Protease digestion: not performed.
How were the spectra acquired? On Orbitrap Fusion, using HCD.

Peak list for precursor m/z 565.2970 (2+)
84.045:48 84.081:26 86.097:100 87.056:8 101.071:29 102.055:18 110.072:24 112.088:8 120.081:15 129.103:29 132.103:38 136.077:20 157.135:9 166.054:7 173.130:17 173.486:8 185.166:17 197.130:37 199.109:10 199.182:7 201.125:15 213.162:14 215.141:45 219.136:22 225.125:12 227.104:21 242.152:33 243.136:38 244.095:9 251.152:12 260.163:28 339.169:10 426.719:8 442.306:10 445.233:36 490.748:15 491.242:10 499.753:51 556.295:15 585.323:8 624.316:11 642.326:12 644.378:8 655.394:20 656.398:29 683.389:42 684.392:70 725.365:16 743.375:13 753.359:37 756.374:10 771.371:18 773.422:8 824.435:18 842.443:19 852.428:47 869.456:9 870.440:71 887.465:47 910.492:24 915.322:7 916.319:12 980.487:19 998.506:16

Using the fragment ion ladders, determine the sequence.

At charge 2+, a precursor m/z of 565.2970 gives a neutral mass of 1128.579 Da.

The y series is read from the C-terminus and starts from water plus a proton (19.018):
y1 132.103: +113.085 = L/I
y2 260.163: +128.060 = Q
y 644.378: +384.215 = unidentified residues
y 773.422: +129.044 = E
y 887.465: +114.043 = N
The whole peptide (MH+) lies 242.12 above the last y ion, matching possibly E + L/I, or K + N (order not shown)

From the N-terminus, the b series, with one proton (1.007) as its origin:
b2 243.136: +242.129 = possibly E + L/I, or K + N (order not shown)
b 642.326: +399.190 = unidentified residues
b 771.371: +129.045 = E
b 870.440: +99.069 = V
b 998.506: +128.066 = Q
From: last b ion; to: whole peptide (MH+ - H2O); difference: 113.07 = L/I

The complement of y 644.378 lies 156.11 from b 642.326: R

Sequence with mass gaps: <gap 242.129>NEREVQL. I and L are not distinguished.

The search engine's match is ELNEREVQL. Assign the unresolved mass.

The gap of 242.129 is EL, calculated 242.127.
The peptide's calculated mass is 1128.578 Da.

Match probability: 0.99
Fragment ions: 132.103 = y_1; 260.163 = y_2; 644.378 = y_5; 773.422 = y_6; 887.465 = y_7; 243.136 = b_2; 642.326 = b_5; 771.371 = b_6; 870.440 = b_7; 998.506 = b_8; 499.753 = b_8^2; 242.152 = y_2-H2O; 869.456 = y_7-H2O; 225.125 = b_2-H2O; 339.169 = b_3-H2O; 624.316 = b_5-H2O; 753.359 = b_6-H2O; 852.428 = b_7-H2O; 426.719 = b_7-H2O^2; 980.487 = b_8-H2O; 490.748 = b_8-H2O^2; 491.242 = b_8-NH3^2; 102.055 = a_1; 215.141 = a_2; 743.375 = a_6; 842.443 = a_7; 556.295 = precursor-H2O^2; 244.095 = internal NE; 84.045 = imm E-H2O; 86.097 = imm L/I; 87.056 = imm N; 101.071 = imm Q; 112.088 = imm R-NH3